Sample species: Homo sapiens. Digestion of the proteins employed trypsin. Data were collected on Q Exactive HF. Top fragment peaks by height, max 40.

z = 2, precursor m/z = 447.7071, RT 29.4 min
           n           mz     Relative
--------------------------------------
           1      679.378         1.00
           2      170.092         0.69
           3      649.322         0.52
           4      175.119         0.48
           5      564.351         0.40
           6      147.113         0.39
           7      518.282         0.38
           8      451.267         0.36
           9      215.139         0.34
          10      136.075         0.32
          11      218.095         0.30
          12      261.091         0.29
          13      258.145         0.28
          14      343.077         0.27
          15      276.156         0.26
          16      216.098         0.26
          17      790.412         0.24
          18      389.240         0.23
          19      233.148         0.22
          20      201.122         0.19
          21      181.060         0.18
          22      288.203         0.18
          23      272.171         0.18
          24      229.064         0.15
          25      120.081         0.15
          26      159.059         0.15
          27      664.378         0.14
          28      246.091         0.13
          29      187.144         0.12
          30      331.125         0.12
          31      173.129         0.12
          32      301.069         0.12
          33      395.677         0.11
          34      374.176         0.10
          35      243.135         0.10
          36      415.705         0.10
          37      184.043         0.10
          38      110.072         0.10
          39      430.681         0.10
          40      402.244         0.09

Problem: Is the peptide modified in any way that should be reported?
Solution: None.

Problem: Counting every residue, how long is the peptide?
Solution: A total of 7 residues.

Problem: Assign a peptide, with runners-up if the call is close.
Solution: NMMEIEK (0.99)

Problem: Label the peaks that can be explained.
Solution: y_5 = 649.322, y_1 = 147.113, y_4 = 518.282, a_2 = 218.095, y_2-H2O = 258.145, y_2 = 276.156, y_3 = 389.240, b_2-NH3 = 229.064, b_2 = 246.091, int. MEI = 374.176

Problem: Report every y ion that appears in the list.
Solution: y1, y2, y3, y4 and y5.